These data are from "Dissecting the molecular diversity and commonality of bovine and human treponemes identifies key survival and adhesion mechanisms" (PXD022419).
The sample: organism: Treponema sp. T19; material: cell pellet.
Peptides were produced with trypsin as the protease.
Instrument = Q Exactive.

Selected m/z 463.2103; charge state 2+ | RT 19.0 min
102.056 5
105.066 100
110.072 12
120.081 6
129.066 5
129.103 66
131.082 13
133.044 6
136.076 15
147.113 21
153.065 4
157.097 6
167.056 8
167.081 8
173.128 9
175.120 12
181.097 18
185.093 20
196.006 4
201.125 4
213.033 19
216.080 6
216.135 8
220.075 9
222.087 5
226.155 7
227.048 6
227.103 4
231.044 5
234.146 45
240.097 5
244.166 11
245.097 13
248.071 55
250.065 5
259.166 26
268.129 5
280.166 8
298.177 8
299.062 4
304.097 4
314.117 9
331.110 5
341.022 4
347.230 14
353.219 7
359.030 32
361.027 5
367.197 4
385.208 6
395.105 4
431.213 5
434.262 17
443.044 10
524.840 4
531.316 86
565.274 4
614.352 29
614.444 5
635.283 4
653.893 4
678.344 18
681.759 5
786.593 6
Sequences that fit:
1. SC(+57.02)M(+15.99)PSISK: 99%
Mods: carbamidomethylation on C2 and oxidation on M3; Molecular formula: C36H64N10O14S2; Error: +1.7 ppm; Matched intensity: 44%; Cleavages seen: 6 of 7; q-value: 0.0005; From protein: Lipoprotein (HMPREF9195_01154, A0AA87NLY6); Neutral mass: 924.406 Da; Order not fixed by the main ion series: S1-C2
Peak annotations:
102.056 5 unknown
105.066 100 unknown
110.072 12 unknown
120.081 6 unknown
129.066 5 unknown
129.103 66 y1-H2O
131.082 13 unknown
133.044 6 immonium C(cam)
136.076 15 unknown
147.113 21 y1
153.065 4 unknown
157.097 6 unknown
167.056 8 unknown
167.081 8 unknown
173.128 9 unknown
175.120 12 unknown
181.097 18 unknown
185.093 20 unknown
196.006 4 unknown
201.125 4 unknown
213.033 19 unknown
216.080 6 unknown
216.135 8 y2-H2O
220.075 9 a2
222.087 5 unknown
226.155 7 unknown
227.048 6 unknown
227.103 4 unknown
231.044 5 unknown
234.146 45 y2
240.097 5 unknown
244.166 11 unknown
245.097 13 unknown
248.071 55 b2
250.065 5 unknown
259.166 26 unknown
268.129 5 unknown
280.166 8 PSI-H2O internal
298.177 8 PSI internal
299.062 4 unknown
304.097 4 unknown
314.117 9 unknown
331.110 5 b3-CH4SO
341.022 4 unknown
347.230 14 y3
353.219 7 unknown
359.030 32 unknown
361.027 5 unknown
367.197 4 unknown
385.208 6 PSIS internal
395.105 4 b3
431.213 5 prec-CH4SO²⁺
434.262 17 y4
443.044 10 unknown
524.840 4 unknown
531.316 86 y5
565.274 4 unknown
614.352 29 y6-CH4SO
614.444 5 unknown
635.283 4 unknown
653.893 4 unknown
678.344 18 unknown
681.759 5 unknown
786.593 6 unknown